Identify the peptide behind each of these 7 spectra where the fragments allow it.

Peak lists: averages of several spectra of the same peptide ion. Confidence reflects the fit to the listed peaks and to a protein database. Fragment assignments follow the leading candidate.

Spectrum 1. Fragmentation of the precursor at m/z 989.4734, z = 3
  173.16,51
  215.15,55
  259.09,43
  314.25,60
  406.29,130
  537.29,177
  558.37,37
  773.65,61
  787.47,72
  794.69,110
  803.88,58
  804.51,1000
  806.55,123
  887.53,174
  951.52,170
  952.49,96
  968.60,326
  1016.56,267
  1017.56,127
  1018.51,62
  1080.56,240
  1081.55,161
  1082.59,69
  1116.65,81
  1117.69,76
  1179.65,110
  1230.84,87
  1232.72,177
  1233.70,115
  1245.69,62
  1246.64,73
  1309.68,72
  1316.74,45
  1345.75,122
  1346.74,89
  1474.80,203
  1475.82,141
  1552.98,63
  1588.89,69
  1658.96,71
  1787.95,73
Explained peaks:
ion	m/z
y3	406.29
y4	537.29
y7	804.51
y8	951.52
y9	1080.56
y10	1179.65
b11	1232.72
b12	1345.75
b13	1474.80
b14(2+)	794.69
b15	1658.96
b16	1787.95
b24(2+)	1316.74
y7-17	787.47
a8	806.55
y8+i	952.49
y9+i	1081.55
b11+i	1233.70
b12+i	1346.74
b13+i	1475.82
First choice: DLSQADFGRLEIELAEVEM[Oxidation]PGLMAC[Carbamidomethyl]R [very likely, 90%]
Molecular formula: C125H204N34O43S3 | Bonds covered: 12 of 25

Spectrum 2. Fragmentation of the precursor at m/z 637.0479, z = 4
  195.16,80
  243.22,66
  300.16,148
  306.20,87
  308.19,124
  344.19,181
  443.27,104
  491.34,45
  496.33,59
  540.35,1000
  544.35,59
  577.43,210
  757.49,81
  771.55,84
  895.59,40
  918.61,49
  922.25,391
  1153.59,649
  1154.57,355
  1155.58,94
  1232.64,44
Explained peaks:
ion	m/z
y2	306.20
y3	443.27
y4	540.35
y10	1153.59
y10(2+)	577.43
y16(2+)	922.25
b3	344.19
y10+i	1154.57
First choice: ETIDPM[Oxidation]ATIEFKPNTADDPHMR [very likely, 90%]
Molecular formula: C108H169N29O38S2 | Bonds covered: 6 of 21

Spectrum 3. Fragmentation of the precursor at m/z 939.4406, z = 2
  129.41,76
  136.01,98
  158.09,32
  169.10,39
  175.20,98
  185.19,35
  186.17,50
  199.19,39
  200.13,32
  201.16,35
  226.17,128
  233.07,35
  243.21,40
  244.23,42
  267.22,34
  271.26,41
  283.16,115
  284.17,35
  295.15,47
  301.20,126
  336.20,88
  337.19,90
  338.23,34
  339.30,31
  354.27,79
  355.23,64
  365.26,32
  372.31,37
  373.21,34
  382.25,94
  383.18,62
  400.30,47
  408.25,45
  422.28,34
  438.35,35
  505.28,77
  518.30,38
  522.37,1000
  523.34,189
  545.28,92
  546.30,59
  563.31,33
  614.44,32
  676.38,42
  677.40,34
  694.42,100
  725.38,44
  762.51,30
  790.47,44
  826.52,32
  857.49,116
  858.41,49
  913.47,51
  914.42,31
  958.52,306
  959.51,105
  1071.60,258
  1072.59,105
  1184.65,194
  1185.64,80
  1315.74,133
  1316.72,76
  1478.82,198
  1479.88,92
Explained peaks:
ion	m/z
y1	175.20
y2	338.23
y4	522.37
y7	857.49
y8	958.52
y9	1071.60
y11	1315.74
y12	1478.82
b2	244.23
b3	301.20
b4	400.30
b5	563.31
y1-17	158.09
y3-17	408.25
y4-17	505.28
b2-18	226.17
b3-18	283.16
b4-18	382.25
b5-18	545.28
b7-17	790.47
a4	372.31
y6 or b6	694.42
y10 or b10	1184.65
immonium Y	136.01
y4+i	523.34
y7+i	858.41
y8+i	959.51
y9+i	1072.59
y11+i	1316.72
y12+i	1479.88
First choice: ENGVYMLITYGDPSYR [near certain, 99%]
Molecular formula: C84H124N20O27S | Bonds covered: 10 of 15

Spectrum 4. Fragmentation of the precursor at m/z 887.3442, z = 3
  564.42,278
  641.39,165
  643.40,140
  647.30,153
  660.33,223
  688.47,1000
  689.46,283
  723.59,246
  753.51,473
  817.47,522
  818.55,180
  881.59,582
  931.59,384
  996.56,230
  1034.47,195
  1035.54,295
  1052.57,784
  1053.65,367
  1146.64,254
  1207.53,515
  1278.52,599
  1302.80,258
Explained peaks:
ion	m/z
y4	564.42
y9	1052.57
b10	1207.53
b11	1278.52
y9-17	1035.54
y9+i	1053.65
First choice: DGEDDFMHEMAGDGTGNESTM[Oxidation]EIR [toss-up, 60%]

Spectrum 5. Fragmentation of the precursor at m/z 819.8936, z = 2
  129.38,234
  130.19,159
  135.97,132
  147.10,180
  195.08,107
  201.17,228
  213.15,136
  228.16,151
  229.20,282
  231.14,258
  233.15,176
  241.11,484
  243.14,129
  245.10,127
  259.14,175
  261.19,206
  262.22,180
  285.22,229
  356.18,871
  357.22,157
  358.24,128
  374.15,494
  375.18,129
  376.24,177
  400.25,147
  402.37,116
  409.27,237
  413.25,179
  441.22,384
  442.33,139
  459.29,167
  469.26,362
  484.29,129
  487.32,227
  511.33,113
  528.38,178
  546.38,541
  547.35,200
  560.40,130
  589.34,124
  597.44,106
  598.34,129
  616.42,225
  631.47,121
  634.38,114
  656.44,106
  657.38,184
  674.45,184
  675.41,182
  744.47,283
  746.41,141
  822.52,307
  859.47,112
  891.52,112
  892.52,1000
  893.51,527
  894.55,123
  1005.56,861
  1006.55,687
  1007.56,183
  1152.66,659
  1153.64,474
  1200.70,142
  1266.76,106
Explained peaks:
ion	m/z
y1	147.10
y2	262.22
y3	409.27
y4	546.38
y5	674.45
y7	892.52
y8	1005.56
y9	1152.66
b2	259.14
b3	374.15
b4	487.32
b5	634.38
y5-17	657.38
b2-18	241.11
b3-18	356.18
b4-18	469.26
b5-18	616.42
a2	231.14
a4	459.29
b3-18+i	357.22
b3+i	375.18
y4+i	547.35
y7+i	893.51
y8+i	1006.55
y9+i	1153.64
First choice: EEDLFLAFQHFDK [near certain, 99%]
Molecular formula: C77H107N17O23 | Bonds covered: 10 of 12

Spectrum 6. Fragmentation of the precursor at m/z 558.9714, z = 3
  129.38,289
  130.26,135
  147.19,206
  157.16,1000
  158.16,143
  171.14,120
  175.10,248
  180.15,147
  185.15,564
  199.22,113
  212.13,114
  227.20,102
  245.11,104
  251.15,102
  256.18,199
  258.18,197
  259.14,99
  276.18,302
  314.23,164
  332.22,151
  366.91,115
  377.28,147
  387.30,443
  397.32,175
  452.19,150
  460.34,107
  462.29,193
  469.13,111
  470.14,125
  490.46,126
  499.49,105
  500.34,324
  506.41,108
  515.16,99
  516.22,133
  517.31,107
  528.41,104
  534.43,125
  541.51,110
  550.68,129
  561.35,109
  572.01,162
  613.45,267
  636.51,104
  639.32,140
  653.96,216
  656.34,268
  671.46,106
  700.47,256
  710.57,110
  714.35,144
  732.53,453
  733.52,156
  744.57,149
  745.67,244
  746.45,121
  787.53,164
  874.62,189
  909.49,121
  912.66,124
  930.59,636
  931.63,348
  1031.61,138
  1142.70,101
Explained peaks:
ion	m/z
y1	147.19
y3	397.32
y3(2+)	199.22
y4	534.43
y6	732.53
y6(2+)	366.91
y8	930.59
y9	1031.61
y10(3+)	387.30
y11(2+)	653.96
y12(2+)	710.57
b2	185.15
b3	256.18
y10-17	1142.70
a2	157.16
y6+i	733.52
y8+i	931.63
First choice: ALALM[Oxidation]QTPTPTHHLK [near certain, 99%]
Molecular formula: C74H123N21O21S | Bonds covered: 10 of 14

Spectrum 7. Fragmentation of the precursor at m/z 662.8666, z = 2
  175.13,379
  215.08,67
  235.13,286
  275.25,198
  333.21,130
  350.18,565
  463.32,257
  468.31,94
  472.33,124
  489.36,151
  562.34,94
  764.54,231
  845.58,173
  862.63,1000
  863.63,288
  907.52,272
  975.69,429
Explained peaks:
ion	m/z
y2	275.25
y8	862.63
y9	975.69
b3	350.18
b4	463.32
b5	562.34
y8-17	845.58
b3-17	333.21
a2	175.13
y8+i	863.63
First choice: DSFLVNGVAFKK [very likely, 90%]
Molecular formula: C62H97N15O17 | Bonds covered: 4 of 11

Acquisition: organism=Zea mays. The data were collected using HCD fragmentation. Expect fragment mass errors of up to 0.5 m/z.